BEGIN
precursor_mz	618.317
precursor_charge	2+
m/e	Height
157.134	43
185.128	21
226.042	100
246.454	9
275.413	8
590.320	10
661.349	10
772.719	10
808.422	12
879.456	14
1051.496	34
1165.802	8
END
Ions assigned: 590.320 = y(5)+; 661.349 = y(6)+ +A; 808.422 = y(7)+ +F; 879.456 = y(8)+ +A; 1051.496 = y(10)+ +GD; 185.128 = b(2)+ +AL; 157.134 = a(2)+
Candidates, best first:
#1 ALGDAFADLSQK, 90%
Molecular formula: C54H86N14O19
Calculated monoisotopic mass: 1234.6194 Da
Share of listed intensity explained: 51%
Bond coverage: 5 of 11
Protein match: Arfaptin-2 (ARFIP2, P53365)
Measured neutral mass: 1234.619 Da
Specificity: one end was not made by the enzyme

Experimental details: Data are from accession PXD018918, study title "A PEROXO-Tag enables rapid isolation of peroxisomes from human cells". The origin of the sample is Homo sapiens. Conditions of this sample: strain: HEK293T; material: whole-cell lysate; extract: none (whole-cell digest); pool: Control-PEROXO and HA-PEROXO cells combined, high pH fractionated. Digestion enzyme: trypsin. The measurements were made on Q Exactive HF-X.